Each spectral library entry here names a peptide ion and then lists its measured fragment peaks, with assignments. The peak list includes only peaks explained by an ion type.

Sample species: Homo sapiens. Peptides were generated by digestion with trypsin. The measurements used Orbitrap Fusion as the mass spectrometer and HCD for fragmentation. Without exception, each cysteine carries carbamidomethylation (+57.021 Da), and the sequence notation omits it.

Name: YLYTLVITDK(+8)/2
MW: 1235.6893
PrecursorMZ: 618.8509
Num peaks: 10
136.0753 89 imm Y
215.1383 11 int. TL
249.1593 100 a2+
277.1542 28 b2+
371.2021 29 y3+
484.2853 31 y4+
583.3517 12 y5+
696.4401 20 y6+
797.4817 52 y7+
960.5513 99 y8+
Probability: 99%

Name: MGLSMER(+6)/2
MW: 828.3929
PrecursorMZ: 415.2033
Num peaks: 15
161.0745 5 a2+
164.1126 4 y1-NH3+
181.1390 31 y1+
189.0693 15 b2+
201.1230 6 int. LS
219.0780 5 int. SM
293.1557 13 y2-NH3+
310.1818 18 y2+
424.1972 4 y3-NH3+
441.2213 8 y3+
511.2272 6 y4-NH3+
528.2548 59 y4+
641.3376 23 y5+
680.3456 6 y6-H2O+
698.3602 100 y6+
Probability: 99%

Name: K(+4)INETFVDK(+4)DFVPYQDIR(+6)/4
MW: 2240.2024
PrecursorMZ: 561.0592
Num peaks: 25
120.0809 26 imm F
136.0753 8 imm Y
181.1396 13 y1+
294.2229 100 y2+
399.2159 24 y6++
409.2501 24 y3+
489.2953 6 b4+
494.2921 7 int. FVDK(+4)
504.2080 12 int. PYQD
510.2509 6 int. DK(+4)DF
520.2825 11 y4-NH3+
537.3091 66 y4+
590.3459 9 b5+
590.8262 8 b10-H2O++
591.3259 10 b10-NH3++
599.8322 32 b10++
673.3653 38 b11++
700.3741 65 y5+
722.9015 20 b12++
737.4094 13 b6+
780.4025 9 y6-NH3+
797.4251 88 y6+
836.4811 20 b7+
951.5054 15 b8+
1198.6501 7 b10+
Probability: 99%

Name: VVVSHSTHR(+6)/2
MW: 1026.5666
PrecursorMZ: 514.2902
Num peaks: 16
171.1492 47 a2+
181.1388 13 y1+
199.1437 42 b2+
298.2151 6 b3+
322.1711 23 y5++
365.6876 30 y6++
415.2209 45 y7++
419.2460 7 y3+
455.7547 8 y8-H2O++
464.7555 19 y8++
506.2768 31 y4+
643.3388 24 y5+
730.3672 78 y6+
811.4213 8 y7-H2O+
812.4070 8 y7-NH3+
829.4374 100 y7+
Probability: 99%

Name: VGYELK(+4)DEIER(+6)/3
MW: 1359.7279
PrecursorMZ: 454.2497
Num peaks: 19
129.1023 11 a2+
136.0757 68 imm Y
181.1390 24 y1+
193.0973 69 int. GY-CO
221.0923 27 int. GY
265.1187 14 int. YE-CO
293.1138 16 int. YE
350.1336 24 int. GYE
400.2322 21 y6++
423.2659 14 y3+
456.7699 18 y7++
512.2892 33 y8-H2O++
521.2946 14 y8++
552.3098 36 y4+
631.3389 50 y10++
667.3362 100 y5+
799.4543 71 y6+
912.5411 48 y7+
1041.5817 24 y8+
Probability: 99%